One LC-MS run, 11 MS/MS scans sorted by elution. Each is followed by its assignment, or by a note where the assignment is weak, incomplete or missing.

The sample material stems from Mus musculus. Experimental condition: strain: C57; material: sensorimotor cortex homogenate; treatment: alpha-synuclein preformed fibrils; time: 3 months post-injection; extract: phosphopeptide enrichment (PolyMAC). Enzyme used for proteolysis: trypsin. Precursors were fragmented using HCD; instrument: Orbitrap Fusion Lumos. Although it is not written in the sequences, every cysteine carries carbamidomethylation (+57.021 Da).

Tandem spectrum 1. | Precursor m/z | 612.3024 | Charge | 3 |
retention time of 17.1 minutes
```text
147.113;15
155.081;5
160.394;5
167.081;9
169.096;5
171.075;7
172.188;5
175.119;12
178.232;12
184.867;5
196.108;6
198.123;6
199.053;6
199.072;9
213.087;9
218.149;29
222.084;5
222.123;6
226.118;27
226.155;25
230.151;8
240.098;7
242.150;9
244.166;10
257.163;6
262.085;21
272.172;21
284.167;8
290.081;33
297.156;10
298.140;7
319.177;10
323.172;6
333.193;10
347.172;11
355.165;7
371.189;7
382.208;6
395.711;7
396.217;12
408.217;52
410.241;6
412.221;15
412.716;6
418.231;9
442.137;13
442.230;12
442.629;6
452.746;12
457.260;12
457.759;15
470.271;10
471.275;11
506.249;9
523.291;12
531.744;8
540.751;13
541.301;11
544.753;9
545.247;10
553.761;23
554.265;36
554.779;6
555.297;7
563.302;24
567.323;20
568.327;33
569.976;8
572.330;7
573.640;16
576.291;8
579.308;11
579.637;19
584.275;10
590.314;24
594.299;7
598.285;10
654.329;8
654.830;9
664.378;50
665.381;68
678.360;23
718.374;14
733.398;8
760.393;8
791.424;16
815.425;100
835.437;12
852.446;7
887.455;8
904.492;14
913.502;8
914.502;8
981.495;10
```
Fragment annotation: 147.11 y1 +K, 218.15 y2 +A, 418.23 y4 +AE, 590.31 y6 +AT, 718.37 y7 +Q, 815.43 y8 +P, 408.22 y8++, 914.50 y9 +V, 572.33 y11++ +TK, 678.36 y13++ +PD, 733.40 y14-H2O++, 382.21 b4-H3PO4, 412.22 b8-H3PO4++, 760.39 b15-H3PO4++, 579.64 prec-H3PO4+++, 297.16 int PQA, 442.23 int KPDT, 541.30 int PDTKV, 598.29 int PQATAE
Possible peptides:
1. SS[+79.9663]PKPDTKVPQATAEAK (confidence 0.50)
2. S[+79.9663]SPKPDTKVPQATAEAK (confidence 0.45)

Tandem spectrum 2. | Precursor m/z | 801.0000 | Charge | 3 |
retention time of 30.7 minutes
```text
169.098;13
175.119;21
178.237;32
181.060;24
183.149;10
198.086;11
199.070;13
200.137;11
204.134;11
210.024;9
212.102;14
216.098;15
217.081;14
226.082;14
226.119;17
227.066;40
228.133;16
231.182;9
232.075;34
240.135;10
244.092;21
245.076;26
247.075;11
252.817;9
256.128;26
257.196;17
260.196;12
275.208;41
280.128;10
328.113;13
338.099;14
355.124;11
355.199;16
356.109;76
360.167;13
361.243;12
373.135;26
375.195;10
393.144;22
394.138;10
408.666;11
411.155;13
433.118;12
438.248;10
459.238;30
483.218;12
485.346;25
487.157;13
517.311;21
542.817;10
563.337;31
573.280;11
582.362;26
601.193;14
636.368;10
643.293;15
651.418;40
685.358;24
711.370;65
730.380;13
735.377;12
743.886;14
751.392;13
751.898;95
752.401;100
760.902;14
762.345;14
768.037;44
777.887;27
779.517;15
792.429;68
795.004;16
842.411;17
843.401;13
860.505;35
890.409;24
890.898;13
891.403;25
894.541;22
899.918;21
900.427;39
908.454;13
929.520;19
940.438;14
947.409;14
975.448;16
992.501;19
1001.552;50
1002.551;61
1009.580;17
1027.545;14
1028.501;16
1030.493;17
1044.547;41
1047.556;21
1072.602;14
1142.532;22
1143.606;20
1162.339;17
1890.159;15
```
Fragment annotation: 275.21 y2 +KK, 485.35 y4 +PI, 375.20 y6++ +PS[+79.9663], 992.50 y8 +DK, 891.40 y15++, 244.09 b2 +QD, 373.14 b3 +E, 257.20 y2-H2O, 651.42 y6-H3PO4, 779.52 y7-H3PO4, 894.54 y8-H3PO4, 1009.58 y9-H3PO4, 777.89 y14-H3PO4++, 842.41 y15-H3PO4++, 899.92 y16-H3PO4++, 226.08 b2-H2O, 227.07 b2-NH3, 355.12 b3-H2O, 356.11 b3-NH3, 487.16 b4-NH3, 601.19 b5-H2O, 1162.34 b10-H2O, 216.10 a2, 795.00 prec-NH3+++, 433.12 int SDDD, 900.43 y16-H3PO4++ isotope
Possible peptides:
1. QDEMDESDDDLDDKPS[+79.9663]PIKK selected as M+1 (confidence 0.99)
Modified residues: phosphorylation on S16
Order taken from the database: Q1-D2, M4-D5, E6-D12, D13-K14, P15-S16, P17-I18

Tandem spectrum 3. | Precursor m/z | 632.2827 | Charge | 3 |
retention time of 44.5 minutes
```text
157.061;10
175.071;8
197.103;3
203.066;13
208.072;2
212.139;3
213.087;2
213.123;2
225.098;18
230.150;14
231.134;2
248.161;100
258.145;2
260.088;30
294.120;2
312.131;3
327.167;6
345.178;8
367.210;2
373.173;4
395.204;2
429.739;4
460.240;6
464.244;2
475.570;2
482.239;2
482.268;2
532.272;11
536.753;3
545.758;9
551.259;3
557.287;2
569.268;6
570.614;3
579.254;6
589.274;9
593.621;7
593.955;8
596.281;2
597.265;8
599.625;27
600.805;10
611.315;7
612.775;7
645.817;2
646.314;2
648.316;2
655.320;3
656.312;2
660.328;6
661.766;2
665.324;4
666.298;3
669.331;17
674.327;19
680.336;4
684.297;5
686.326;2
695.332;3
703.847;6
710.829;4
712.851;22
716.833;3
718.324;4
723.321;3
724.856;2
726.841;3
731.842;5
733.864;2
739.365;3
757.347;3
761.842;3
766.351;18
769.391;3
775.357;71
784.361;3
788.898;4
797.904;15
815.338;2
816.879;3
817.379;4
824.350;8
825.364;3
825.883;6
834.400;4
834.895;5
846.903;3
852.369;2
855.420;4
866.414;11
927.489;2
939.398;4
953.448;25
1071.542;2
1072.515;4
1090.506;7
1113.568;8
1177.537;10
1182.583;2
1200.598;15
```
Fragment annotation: 248.16 y2 +TK, 460.24 y4 +PD, 429.74 y7++ +ERI, 761.84 y12++, 846.90 y14++ +GL, 203.07 b2 +SN[+0.9840], 260.09 b3 +G, 373.17 b4 +L, 661.77 b11++, 824.35 b14++ +IPD, 230.15 y2-H2O, 231.13 y2-NH3, 345.18 y3-H2O, 927.49 y8-H2O, 464.24 y8-H2O++, 1113.57 y9-H2O, 557.29 y9-H2O++, 1200.60 y10-H2O, 600.81 y10-H2O++, 669.33 y11-H2O++, 712.85 y12-H3PO4++, 769.39 y13-H3PO4++, 797.90 y14-H3PO4++, 855.42 y15-H3PO4++, 579.25 b6-H3PO4, 852.37 b8-H3PO4, 939.40 b9-H3PO4, 612.78 b11-H3PO4++, 775.36 b14-H3PO4++, 815.34 b14-H2O++, 825.88 b15-H3PO4++, 175.07 a2, 599.63 prec-H3PO4+++, 197.10 int HS-CO, 213.09 int PD, 225.10 int HS
Possible peptides:
1. SN[+0.9840]GLS[+79.9663]HSWSERIPDTK (confidence 0.60)

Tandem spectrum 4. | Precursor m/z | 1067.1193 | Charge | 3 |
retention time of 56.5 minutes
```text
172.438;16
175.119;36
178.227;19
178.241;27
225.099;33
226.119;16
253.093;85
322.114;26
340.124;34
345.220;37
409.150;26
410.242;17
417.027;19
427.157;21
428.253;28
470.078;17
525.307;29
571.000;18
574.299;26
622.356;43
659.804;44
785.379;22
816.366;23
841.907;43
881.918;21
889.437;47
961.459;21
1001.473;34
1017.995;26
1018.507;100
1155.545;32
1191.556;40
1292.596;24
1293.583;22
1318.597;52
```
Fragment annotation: 175.12 y1 +R, 345.22 y3 +VA, 574.30 y5 +ND, 889.44 y8 +SLD, 1155.55 y10 +HE, 1292.60 y11 +H, 253.09 b2 +DH, 340.12 b3 +S, 427.16 b4 +S, 785.38 y7-NH3, 322.11 b3-H2O, 409.15 b4-H2O, 225.10 a2
Possible peptides:
1. DHSSPFY[+79.9663]SPSHN[+0.9840]GLLADHHESLDNDVAR selected as M+1 (confidence 0.60)
2. DHSSPFYS[+79.9663]PSHNGLLADHHESLDNDVAR selected as M+2 (confidence 0.20)
3. DHSSPFYSPS[+79.9663]HNGLLADHHESLDNDVAR selected as M+2 (confidence 0.05)

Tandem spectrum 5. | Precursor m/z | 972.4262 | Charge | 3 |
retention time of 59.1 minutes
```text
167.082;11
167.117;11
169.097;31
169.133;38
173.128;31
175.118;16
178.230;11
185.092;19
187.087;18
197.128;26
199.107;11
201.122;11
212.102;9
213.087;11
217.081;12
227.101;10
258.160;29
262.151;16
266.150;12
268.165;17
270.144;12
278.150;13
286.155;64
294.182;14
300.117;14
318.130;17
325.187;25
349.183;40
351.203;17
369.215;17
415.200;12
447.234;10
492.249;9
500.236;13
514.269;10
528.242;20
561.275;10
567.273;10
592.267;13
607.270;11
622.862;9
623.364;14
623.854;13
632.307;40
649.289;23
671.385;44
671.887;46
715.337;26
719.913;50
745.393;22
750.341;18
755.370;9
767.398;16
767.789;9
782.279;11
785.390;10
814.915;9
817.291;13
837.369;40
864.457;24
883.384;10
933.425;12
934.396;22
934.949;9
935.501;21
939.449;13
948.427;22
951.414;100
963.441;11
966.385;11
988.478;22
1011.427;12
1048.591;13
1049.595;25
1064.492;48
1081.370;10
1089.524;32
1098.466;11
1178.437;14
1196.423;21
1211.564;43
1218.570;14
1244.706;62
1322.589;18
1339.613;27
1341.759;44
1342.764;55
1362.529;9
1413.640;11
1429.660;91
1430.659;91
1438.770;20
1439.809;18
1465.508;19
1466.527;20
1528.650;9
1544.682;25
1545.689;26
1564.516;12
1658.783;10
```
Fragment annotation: 175.12 y1 +R, 262.15 y2 +S, 349.18 y3 +S, 592.27 y6 +AGD, 649.29 y7 +G, 750.34 y8 +T, 837.37 y9 +S, 951.41 y10 +N, 1064.49 y11 +I, 1211.56 y12 +F, 1339.61 y13 +Q, 934.40 y10-NH3, 1322.59 y13-NH3, 528.24 b6-H3PO4, 883.38 b9-H3PO4, 1011.43 b10-H3PO4, 1098.47 b11-H3PO4, 1178.44 b11-H2O, 1362.53 b13-H2O, 325.19 int PVQ
Possible peptides:
1. T[+79.9663]N[+0.9840]GKGSPEEQSPSPVQFINSTGAGDSSR (confidence 0.90)
Modified residues: phosphorylation on T1 and deamidation on N2
Order taken from the database: T1-V15, A23-D25

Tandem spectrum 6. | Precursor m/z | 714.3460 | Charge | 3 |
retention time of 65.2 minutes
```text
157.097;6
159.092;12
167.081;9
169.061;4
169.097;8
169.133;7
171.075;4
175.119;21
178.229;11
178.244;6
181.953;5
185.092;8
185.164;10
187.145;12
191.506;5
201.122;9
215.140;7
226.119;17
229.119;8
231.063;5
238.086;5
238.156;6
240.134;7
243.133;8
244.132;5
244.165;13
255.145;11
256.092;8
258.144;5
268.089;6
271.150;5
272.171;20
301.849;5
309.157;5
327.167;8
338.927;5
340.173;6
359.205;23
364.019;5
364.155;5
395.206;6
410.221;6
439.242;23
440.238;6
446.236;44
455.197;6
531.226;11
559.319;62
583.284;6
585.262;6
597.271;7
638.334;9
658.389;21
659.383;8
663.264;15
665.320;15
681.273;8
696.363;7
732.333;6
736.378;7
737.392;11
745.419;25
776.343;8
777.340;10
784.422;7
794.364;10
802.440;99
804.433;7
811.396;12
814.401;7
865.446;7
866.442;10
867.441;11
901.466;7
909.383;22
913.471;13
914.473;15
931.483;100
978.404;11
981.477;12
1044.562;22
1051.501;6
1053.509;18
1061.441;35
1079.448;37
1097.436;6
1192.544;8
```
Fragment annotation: 175.12 y1 +R, 272.17 y2 +P, 359.21 y3 +S, 446.24 y4 +S, 559.32 y5 +I, 658.39 y6 +V, 745.42 y7 +S, 802.44 y8 +G, 931.48 y9 +E, 1044.56 y10 +I, 271.15 b2 +RN, 681.27 b6, 794.36 b7 +L, 909.38 b8 +D, 455.20 b8++, 255.15 y2-NH3, 784.42 y8-H2O, 913.47 y9-H2O, 340.17 b3-H3PO4, 439.24 b4-H3PO4, 663.26 b6-H2O, 776.34 b7-H2O, 811.40 b8-H3PO4, 978.40 b9-H2O, 1079.45 b10-H2O, 1192.54 b11-H2O, 157.10 int VG, 167.08 int SP-H2O, 185.09 int SP, 187.15 int TI-CO, 201.12 int SL, 215.14 int TI, 229.12 int LD, 240.13 int GSL-H2O, 243.13 int IE, 258.14 int GSL, 914.47 y9-H2O isotope
Possible peptides:
1. RNS[+79.9663]VGSLDSTIEGSVISSPR (confidence 0.98)
Modified residues: phosphorylation on S3
Order taken from the database: R1-N2, S3-S6, S9-T10

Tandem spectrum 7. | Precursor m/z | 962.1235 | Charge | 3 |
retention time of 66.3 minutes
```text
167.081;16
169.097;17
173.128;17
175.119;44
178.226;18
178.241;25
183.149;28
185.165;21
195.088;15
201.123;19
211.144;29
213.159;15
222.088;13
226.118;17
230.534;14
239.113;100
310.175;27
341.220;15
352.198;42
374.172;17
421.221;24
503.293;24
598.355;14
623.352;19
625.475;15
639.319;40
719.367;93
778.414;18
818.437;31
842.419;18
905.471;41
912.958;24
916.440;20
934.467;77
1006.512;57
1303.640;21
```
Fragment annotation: 310.18 y2 +YK, 639.32 y5 +PTM, 934.47 y8 +PPT, 239.11 b2 +TH, 352.20 b3 +L, 623.35 b6 +SLA, 1303.64 y12-H3PO4, 421.22 b4-H2O
Possible peptides:
1. THLSLATNEDSSLLGKDS[+79.9663]PPTPTMYK selected as M+1 (confidence 0.85)
Modified residues: phosphorylation on S18
Order taken from the database: T1-H2, S4-A6, T7-S18, P19-T21, P22-M24, Y25-K26

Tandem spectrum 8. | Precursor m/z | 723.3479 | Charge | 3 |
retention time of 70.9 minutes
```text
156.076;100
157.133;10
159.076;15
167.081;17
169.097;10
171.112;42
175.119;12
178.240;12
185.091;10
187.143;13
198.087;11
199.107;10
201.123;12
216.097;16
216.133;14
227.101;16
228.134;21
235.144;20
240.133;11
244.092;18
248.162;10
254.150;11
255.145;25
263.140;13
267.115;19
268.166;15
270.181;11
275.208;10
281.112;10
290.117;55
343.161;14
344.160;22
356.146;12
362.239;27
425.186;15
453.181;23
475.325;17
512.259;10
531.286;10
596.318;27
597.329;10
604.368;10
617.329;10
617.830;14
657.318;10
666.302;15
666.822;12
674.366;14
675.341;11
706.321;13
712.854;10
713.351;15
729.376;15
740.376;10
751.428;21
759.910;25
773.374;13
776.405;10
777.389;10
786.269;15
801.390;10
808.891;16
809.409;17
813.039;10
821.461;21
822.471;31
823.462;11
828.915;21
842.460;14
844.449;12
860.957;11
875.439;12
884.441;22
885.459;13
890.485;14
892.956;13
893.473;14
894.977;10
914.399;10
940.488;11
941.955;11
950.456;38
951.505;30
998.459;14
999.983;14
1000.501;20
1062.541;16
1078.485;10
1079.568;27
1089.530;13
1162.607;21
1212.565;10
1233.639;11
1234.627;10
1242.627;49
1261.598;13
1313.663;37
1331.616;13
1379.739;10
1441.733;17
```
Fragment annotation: 156.08 y1 +H, 255.15 y2 +V, 596.32 y5 +PLM, 821.46 y7 +PK, 1331.62 y12, 666.30 y12++, 773.37 y14++ +TL, 808.89 y15++ +A, 159.08 b2 +TG, 290.12 b3 +M, 453.18 b4 +Y, 890.49 y8-H3PO4, 1162.61 y11-H3PO4, 1233.64 y12-H3PO4, 617.33 y12-H3PO4++, 657.32 y12-H2O++, 759.91 y15-H3PO4++, 706.32 b7-H2O, 998.46 b19-NH3++, 425.19 a4, 198.09 int AGS-H2O, 216.10 int AGS, 617.83 y12-H3PO4++ isotope
Possible peptides:
1. TGMYVATLAGSQS[+79.9663]PKPLMVH (confidence 0.95)
Modified residues: phosphorylation on S13
Order taken from the database: T1-G2, T7-L8, A9-S13, P14-K15, P16-M18

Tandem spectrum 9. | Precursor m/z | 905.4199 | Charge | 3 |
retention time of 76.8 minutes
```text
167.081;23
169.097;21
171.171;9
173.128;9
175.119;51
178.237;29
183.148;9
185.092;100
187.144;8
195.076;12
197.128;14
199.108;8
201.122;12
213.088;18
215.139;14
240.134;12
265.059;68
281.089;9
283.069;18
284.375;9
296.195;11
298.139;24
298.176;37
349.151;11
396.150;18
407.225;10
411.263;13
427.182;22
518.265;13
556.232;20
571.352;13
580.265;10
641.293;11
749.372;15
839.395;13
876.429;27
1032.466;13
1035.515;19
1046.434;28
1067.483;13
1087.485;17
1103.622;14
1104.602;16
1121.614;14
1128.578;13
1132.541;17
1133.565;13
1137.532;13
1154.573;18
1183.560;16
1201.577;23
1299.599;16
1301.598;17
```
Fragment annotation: 175.12 y1 +R, 571.35 y5, 839.40 y7 +TS[+79.9663], 1035.52 y9 +PV, 518.27 y9++, 1299.60 y11 +PS[+79.9663], 1046.43 b10, 1301.60 b13 +IAA, 1201.58 y11-H3PO4, 641.29 y11-H2O++, 199.11 a2, 298.18 int PVT
Possible peptides:
1. EPTSVSDSENIAAIPS[+79.9663]PVTS[+79.9663]PVLSR selected as M+1 (confidence 0.30)
2. EPTSVSDSENIAAIPS[+79.9663]PVT[+79.9663]SPVLSR selected as M+1 (confidence 0.05)

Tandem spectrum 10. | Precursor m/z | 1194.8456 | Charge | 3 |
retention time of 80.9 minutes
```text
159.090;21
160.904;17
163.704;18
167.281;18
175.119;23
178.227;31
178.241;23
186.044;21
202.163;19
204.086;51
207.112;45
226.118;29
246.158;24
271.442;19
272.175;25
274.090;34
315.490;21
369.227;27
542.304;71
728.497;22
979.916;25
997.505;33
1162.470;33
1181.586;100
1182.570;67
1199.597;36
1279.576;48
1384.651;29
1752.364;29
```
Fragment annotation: 175.12 y1 +R, 246.16 y2 +A, 542.30 y5 +PAQ, 1279.58 y12, 979.92 b17++, 997.51 y10-H3PO4, 1181.59 y12-H3PO4, 207.11 a2, 159.09 imm(W)
Possible peptides:
1. SFADENNVFHDPVDGWQNETPSGSLES[+79.9663]PAQAR selected as M+1 (confidence 0.55)

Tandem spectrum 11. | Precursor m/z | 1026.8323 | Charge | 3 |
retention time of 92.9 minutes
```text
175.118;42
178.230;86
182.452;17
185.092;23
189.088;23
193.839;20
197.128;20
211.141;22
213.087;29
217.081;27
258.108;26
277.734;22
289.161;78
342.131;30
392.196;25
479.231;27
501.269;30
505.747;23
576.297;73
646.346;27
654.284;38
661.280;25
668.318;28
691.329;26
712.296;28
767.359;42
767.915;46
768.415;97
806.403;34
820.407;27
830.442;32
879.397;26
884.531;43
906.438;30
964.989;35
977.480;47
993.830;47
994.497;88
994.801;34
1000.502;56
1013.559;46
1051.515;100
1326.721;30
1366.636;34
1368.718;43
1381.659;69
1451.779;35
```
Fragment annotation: 175.12 y1 +R, 289.16 y2 +N, 654.28 y5 +YSD, 767.36 y6 +I, 994.50 y8 +NL, 1051.52 y9 +G, 1381.66 y12 +SDK, 691.33 y12++, 806.40 y14++ +MV, 258.11 b3 +AAD, 977.48 y8-NH3, 1368.72 b13-H3PO4, 964.99 b18-H3PO4++, 993.83 prec-H3PO4+++
Possible peptides:
1. AADFIQRGS[+79.9663]LIVDMVSDKGNLIYSDNR selected as M+1 (confidence 0.90)
Modified residues: phosphorylation on S9
Order taken from the database: A1-D3, F4-D13, M14-V15, S16-K18, N20-L21, Y23-D25